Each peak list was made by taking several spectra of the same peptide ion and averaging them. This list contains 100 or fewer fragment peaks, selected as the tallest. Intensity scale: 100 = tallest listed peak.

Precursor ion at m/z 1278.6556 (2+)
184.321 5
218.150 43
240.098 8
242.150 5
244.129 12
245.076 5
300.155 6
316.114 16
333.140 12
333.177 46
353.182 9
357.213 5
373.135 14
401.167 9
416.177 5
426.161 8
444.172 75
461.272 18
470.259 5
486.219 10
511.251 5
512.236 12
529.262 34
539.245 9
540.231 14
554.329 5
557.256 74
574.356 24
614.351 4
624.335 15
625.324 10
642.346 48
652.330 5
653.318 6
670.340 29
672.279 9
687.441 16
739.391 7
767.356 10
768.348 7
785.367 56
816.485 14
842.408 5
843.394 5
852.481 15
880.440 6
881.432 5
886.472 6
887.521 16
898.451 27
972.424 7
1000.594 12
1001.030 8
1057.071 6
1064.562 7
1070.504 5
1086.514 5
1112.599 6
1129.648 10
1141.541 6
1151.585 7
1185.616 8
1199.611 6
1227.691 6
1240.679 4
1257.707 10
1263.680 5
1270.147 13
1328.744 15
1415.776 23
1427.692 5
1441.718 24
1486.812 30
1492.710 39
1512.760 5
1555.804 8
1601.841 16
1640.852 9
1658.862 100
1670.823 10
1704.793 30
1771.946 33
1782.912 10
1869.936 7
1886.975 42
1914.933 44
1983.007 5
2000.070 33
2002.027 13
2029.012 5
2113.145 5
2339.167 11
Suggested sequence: ADEQILDIGDASAQELAEILKN(deam)AK
Reliability: near certain, 99%
Other contenders: nothing close
Formula: C109H182N28O42
Theoretical neutral mass: 2555.2966 Da
Share of listed intensity explained: 72%
Bond coverage: 20 of 23
Protein match: Phosphoglycerate kinase (pgk, P0A799)
Order not fixed by the main ion series: A1-D2, E15-L16, A23-K24
Peak annotations: y2 (218.150), y3 (333.177), y4 (461.272), y5 (574.356), y6 (687.441), y7 (816.485), y8 (887.521), y10 (1129.648), y11 (1257.707), y12 (1328.744), y13 (1415.776), y14 (1486.812), y15 (1601.841), y16 (1658.862), y17 (1771.946), y17^2 (886.472), y18 (1886.975), y19 (2000.070), y20 (2113.145), y20^2 (1057.071), y22^2 (1185.616), b3 (316.114), b4 (444.172), b5 (557.256), b6 (670.340), b7 (785.367), b8 (898.451), b10 (1070.504), b11 (1141.541), b22 (2339.167), y11-17 (1240.679), y16-18 (1640.852), b4-18 (426.161), b5-18 (539.245), b5-17 (540.231), b6-18 (652.330), b6-17 (653.318), b7-18 (767.356), b7-17 (768.348), b8-18 (880.440), b8-17 (881.432), a4 (416.177), a5 (529.262), a6 (642.346), parent-17^2 (1270.147), QI internal (242.150), KN(deam) internal (244.129), DE internal (245.076), LKN(deam) internal (357.213), DEQ internal (373.135), DIGD internal (401.167), QILD internal (470.259), DEQI internal (486.219)

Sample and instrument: Taxon: Escherichia coli. Fragment ions were generated by HCD.